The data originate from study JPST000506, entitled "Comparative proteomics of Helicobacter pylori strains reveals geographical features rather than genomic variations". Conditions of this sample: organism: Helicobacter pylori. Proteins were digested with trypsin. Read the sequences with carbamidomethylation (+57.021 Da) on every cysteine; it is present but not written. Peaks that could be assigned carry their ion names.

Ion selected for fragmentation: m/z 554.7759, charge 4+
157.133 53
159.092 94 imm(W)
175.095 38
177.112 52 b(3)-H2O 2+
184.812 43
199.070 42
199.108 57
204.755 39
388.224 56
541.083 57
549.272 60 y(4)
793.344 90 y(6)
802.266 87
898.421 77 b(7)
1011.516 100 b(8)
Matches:
1. LKEDPEWILIADDECLEK	30%
2. LKEDPEWLLIADDECLEK	30%
The sequence fits with Ile and with Leu.
Measured neutral mass: 2215.074 Da